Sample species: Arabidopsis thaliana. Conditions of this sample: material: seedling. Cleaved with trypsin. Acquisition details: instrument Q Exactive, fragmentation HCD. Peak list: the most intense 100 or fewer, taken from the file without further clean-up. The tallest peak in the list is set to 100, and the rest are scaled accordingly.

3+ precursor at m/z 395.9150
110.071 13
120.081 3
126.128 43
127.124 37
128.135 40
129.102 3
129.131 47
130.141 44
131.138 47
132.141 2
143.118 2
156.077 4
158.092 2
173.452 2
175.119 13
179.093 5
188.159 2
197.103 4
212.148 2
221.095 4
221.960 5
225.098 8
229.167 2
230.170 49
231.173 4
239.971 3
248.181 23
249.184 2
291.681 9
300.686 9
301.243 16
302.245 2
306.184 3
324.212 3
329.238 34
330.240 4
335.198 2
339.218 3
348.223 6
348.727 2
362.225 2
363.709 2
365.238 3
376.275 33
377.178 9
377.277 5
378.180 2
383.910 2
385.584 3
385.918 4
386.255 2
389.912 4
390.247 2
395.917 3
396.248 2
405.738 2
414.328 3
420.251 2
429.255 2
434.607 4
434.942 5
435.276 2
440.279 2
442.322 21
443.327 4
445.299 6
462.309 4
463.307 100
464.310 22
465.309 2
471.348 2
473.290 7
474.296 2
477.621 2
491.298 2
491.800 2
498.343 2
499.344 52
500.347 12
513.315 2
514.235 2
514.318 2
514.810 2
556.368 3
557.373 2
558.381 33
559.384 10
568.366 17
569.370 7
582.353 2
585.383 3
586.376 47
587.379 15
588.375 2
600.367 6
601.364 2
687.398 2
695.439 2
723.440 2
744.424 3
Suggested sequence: (+229.16)-VLGSHSK(+229.16)
Reliability: confident
PTMs: a TMT 6/10/11-plex tag on the N-terminus and a TMT 6/10/11-plex tag on K7
Formula: C47[13C]8H94N12[15N]2O14
Calculated mass: 1184.7283 Da
Precursor mass error: -4.3 ppm
Intensity explained: 82%
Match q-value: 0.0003
Order taken from the database: none
Matched peaks: y_1 +K(+229.16) 376.275, y_2 +S 463.307, y_3 +H 600.367, y_3++ 300.686, y_4 +S 687.398, y_5 +G 744.424, y_6++ +L 429.255, b_1 +(+229.16)-V 329.238, b_2 +L 442.322, b_3 +G 499.344, b_4 +S 586.376, b_5 +H 723.440, b_6++ +S 405.738, y_2-H2O 445.299, y_3-H2O 582.353, y_3-H2O++ 291.681, y_4-H2O++ 335.198, y_5-H2O++ 363.709, y_6-H2O++ 420.251, b_4-H2O 568.366, a_1 301.243, a_2 414.328, a_3 471.348, a_4 558.381, a_5 695.439, prec-H2O+++ 389.912, prec+++ 395.917, SH-CO internal 197.103, SH internal 225.098, immonium H 110.071, whole tag 230.170, reporter 126.128, reporter 127.124, reporter 128.135, reporter 129.131, reporter 130.141, reporter 131.138, reporter isotope 132.141, whole tag isotope 231.173, a_1 isotope 302.245, b_1 isotope 330.240, y_1 isotope 377.277, prec-H2O+++ isotope 390.247, prec+++ isotope 396.248, b_2 isotope 443.327, y_2 isotope 464.310, b_3 isotope 500.347, a_4 isotope 559.384, b_4-H2O isotope 569.370, b_4 isotope 587.379